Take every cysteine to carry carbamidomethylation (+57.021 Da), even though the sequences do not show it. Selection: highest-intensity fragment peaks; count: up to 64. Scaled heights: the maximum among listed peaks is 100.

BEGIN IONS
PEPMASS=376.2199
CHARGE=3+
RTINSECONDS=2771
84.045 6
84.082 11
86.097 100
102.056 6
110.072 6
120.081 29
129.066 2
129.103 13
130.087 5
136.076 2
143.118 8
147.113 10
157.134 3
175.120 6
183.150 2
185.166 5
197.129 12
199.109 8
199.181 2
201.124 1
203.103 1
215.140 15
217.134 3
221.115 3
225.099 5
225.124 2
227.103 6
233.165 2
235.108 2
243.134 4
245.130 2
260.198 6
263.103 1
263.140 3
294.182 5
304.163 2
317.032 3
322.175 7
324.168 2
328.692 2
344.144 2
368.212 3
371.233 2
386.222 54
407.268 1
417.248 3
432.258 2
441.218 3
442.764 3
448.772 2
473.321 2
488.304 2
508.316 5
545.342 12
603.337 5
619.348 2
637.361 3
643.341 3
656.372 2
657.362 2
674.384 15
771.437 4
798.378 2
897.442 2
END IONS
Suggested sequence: ELLPEIREK
Estimated confidence: 99%
Modifications: none
Theoretical neutral mass: 1125.6394 Da
Intensity explained: 64%
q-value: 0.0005
Observed mass: 1125.638 Da
Explained peaks: imm L/I = 86.10, y6++ = 386.22, y5 = 674.38, a2 = 215.14, y1-H2O = 129.10, y4 = 545.34, imm K-NH3 = 84.08, y1 = 147.11, internal-PE-CO = 199.11, internal-PE = 227.10, imm E-H2O = 84.05, a1 = 102.06, y1-NH3 = 130.09, y6 = 771.44, b2 = 243.13, b7-H2O++ = 417.25, y7++ = 442.76, y3 = 432.26, y5-H2O++ = 328.69, y5-H2O = 656.37, b2-H2O = 225.12, y5-NH3 = 657.36

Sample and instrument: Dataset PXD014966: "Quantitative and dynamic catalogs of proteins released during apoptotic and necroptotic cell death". Sample species: Homo sapiens. Sample conditions: treatment: vehicle (DMSO); time: 7 h; method: label-free. Proteins were digested with trypsin. Fragmentation technique: HCD.